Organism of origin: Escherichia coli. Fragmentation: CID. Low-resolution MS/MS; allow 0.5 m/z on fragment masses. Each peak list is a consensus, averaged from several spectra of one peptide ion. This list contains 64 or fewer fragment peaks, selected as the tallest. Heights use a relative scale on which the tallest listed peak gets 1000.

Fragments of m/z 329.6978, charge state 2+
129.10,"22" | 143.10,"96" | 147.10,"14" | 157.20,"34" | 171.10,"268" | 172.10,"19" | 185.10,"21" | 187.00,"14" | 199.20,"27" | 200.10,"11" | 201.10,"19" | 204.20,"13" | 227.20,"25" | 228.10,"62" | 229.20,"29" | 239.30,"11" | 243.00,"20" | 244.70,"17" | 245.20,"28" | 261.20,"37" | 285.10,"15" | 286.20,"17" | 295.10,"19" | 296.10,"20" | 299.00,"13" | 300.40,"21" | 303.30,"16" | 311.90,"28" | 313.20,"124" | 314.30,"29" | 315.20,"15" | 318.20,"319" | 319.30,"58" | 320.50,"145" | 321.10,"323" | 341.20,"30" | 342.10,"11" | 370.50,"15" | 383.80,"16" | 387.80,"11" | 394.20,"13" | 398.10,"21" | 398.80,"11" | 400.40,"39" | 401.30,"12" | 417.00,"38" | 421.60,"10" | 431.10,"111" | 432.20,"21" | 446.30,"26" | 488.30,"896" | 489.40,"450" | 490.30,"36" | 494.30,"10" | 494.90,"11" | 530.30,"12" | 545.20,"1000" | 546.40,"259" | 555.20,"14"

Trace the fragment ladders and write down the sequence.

Neutral precursor mass: 657.381 Da, from m/z 329.6978 at charge 2+.

The y ions, taken from the C-terminus, build up from water plus a proton (19.018):
y? 261.20: +242.18 = a mass that would fit E + L/I, or K/Q + N
y? 318.20: +57.00 = G
y? 431.10: +112.90 = L/I
y? 488.30: +57.20 = G
y? 545.20: +56.90 = G
Delta mass, final y ion to intact peptide (MH+): 113.19 = L/I

The b-ion series, read from the N-terminus, with a start of 1.007 (one proton):
b2 171.10: +170.09 = a mass that would fit A + V, or G + L/I
b3 228.10: +57.00 = G
b4 341.20: +113.10 = L/I
b5 398.10: +56.90 = G
From the last b ion to the whole peptide (MH+ - H2O): 242.28 = a mass that would fit E + L/I, or K/Q + N

Combined: LGGLG<gap 242.18>. These steps give only the mass of each gap. Any L could be I.

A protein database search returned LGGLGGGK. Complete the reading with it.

Gap 242.18 -> GGK (242.138)
Calculated mass 657.381 Da; observed 657.381 Da.

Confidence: near certain, 99%
Peaks accounted for:
mz,ion
129.10,y(1)-H2O
143.10,a(2)
171.10,b(2)
228.10,b(3)
261.20,y(3)
313.20,a(4)
318.20,y(4)
321.10,precursor-H2O++
341.20,b(4)
398.10,b(5)
431.10,y(5)
432.20,y(5) M+1
488.30,y(6)
545.20,y(7)